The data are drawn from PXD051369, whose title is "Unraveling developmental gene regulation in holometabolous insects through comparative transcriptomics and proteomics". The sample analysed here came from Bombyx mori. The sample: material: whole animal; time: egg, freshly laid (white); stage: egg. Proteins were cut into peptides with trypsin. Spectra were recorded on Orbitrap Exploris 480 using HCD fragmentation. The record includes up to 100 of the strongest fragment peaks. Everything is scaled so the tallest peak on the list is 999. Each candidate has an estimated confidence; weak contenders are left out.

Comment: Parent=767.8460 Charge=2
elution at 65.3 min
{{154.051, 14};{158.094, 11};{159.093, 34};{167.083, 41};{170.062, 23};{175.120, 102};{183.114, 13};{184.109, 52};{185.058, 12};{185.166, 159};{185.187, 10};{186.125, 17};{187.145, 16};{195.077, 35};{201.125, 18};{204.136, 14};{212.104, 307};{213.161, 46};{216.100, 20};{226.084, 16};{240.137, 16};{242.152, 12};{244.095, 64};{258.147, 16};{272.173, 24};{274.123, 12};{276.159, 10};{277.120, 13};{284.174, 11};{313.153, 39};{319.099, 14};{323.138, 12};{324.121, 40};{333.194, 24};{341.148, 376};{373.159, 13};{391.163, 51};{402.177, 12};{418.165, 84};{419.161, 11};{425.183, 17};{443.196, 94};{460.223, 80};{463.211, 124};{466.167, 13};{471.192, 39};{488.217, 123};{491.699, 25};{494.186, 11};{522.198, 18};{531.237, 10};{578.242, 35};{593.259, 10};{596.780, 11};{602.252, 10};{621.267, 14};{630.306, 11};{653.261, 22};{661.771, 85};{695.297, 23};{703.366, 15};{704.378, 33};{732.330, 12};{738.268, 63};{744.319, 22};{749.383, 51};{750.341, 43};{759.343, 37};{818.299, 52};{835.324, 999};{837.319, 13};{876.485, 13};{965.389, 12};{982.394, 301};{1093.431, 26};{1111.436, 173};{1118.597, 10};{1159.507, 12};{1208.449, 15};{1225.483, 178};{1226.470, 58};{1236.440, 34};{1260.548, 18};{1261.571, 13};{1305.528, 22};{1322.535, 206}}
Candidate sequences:
- VLPNEFPC(cam)DC(cam)QR 99%
Formula: C64H99N19O21S2 | Mass error: +4.6 ppm | Share of listed intensity explained: 74% | Bond coverage: 9 of 11 | Species: Bombyx mori | Order not shown by the fragments: V1-L2, C10-Q11
Fragment assignments:
- 835.324: y6
- 341.148: internal PNE
- 212.104: internal PN
- 982.394: y7
- 1322.535: y10
- 1225.483: y9
- 1111.436: y8
- 185.166: a2
- 463.211: y3
- 488.217: internal PNEF
- 175.120: y1
- 661.771: y10++
- 418.165: y6++
- 244.095: internal NE
- 738.268: y5
- 184.109: internal PN-CO
- 818.299: y6-NH3
- 391.163: internal NEF
- 213.161: b2
- 578.242: y4
- 1093.431: y8-H2O
- 491.699: y7++
- 653.261: y10-NH3++
- 216.100: internal NE-CO
- 226.084: internal NE-H2O
- 1208.449: y9-NH3
- 277.120: internal EF
- 323.138: internal PNE-H2O
- 158.094: y1-NH3